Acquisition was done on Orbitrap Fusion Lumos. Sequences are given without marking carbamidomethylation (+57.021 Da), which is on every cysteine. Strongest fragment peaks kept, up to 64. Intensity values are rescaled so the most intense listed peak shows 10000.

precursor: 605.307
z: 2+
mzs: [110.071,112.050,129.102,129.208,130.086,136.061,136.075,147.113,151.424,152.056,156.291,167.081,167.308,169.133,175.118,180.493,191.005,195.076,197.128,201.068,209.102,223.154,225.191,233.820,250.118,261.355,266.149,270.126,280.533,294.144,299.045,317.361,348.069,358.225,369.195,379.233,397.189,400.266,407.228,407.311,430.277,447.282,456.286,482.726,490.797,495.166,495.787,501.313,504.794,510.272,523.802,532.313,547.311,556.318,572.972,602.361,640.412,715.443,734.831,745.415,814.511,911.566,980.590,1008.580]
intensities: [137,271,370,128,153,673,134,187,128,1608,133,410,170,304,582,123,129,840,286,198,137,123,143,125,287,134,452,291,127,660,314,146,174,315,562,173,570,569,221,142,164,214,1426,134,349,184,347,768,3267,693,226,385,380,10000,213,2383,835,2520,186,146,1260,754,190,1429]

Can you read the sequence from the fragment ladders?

Since the precursor at m/z 605.307 has charge 2+, its neutral mass is 1208.599 Da.

y series (read from the C-terminus; start 19.018, water plus a proton):
y1 175.118: +156.100 = R
y3 400.266: +225.148 = tentatively K + P, order unknown
y4 501.313: +101.047 = T
y5 602.361: +101.048 = T
y6 715.443: +113.082 = L/I
y7 814.511: +99.068 = V
y8 911.566: +97.055 = P
Step from the last y ion to MH+: 298.04 = an unassigned stretch

b ladder, starting at 1.007 for a proton, read from the N-terminus:
b ion 299.045: +298.038 = an unassigned stretch
b ion 495.166: +196.121 = tentatively P + V, order unknown

From these steps alone: <gap 298.038>PVLTT<gap 225.148>R. Leu and Ile weigh the same, so both are written L.

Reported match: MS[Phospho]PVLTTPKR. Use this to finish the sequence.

The gap of 298.038 is MS[Phospho], calculated 298.039.
The gap of 225.148 is PK, calculated 225.148.
The whole peptide comes to 1208.599 Da, against 1208.599 measured.

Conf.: 99%
Annotated peaks: 175.118 y1 | 400.266 y3 | 501.313 y4 | 602.361 y5 | 715.443 y6 | 358.225 y6++ | 814.511 y7 | 911.566 y8 | 456.286 y8++ | 299.045 b2 | 495.166 b4 | 447.282 y8-H2O++ | 980.590 y9-H3PO4 | 490.797 y9-H3PO4++ | 201.068 b2-H3PO4 | 397.189 b4-H3PO4 | 510.272 b5-H3PO4 | 556.318 precursor-H3PO4++ | 169.133 int(PV-CO) | 197.128 int(PV)